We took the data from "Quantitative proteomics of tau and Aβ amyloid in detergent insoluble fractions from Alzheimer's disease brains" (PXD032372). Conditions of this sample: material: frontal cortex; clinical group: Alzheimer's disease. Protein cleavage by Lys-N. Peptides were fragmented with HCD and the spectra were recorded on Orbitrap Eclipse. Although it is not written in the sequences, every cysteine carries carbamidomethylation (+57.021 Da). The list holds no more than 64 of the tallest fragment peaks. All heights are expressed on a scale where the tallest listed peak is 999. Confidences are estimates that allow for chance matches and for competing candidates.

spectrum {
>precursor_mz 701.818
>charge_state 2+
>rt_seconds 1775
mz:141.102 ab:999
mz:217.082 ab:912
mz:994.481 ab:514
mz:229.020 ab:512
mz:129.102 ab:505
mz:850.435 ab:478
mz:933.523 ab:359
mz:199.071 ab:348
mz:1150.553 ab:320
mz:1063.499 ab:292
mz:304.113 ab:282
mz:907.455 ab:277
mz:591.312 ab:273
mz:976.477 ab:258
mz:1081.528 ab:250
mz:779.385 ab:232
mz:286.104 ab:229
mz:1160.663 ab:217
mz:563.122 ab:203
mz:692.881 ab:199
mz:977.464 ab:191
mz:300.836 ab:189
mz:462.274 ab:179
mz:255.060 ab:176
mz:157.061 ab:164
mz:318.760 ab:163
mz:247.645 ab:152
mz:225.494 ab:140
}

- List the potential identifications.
  KSFVESTAGSSSES - 0.99

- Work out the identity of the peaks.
  y2-H2O (217.082), b10 (994.481), b8 (850.435), b12-H2O (1150.553), b11-H2O (1063.499), y3-H2O (304.113), b9 (907.455), b5 (591.312), b10-H2O (976.477), b11 (1081.528), b7 (779.385), b10-NH3 (977.464), b4 (462.274)

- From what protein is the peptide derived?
  Regulator of G-protein signaling 17 (RGS17, Q9UGC6), residues 197 to 210.

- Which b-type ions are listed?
  b4, b5, b7, b8, b9, b10 and b11.

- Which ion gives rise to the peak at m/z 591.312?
  Assignment for m/z 591.312: b5, i.e. the first 5 residues (KSFVE), charge 1+.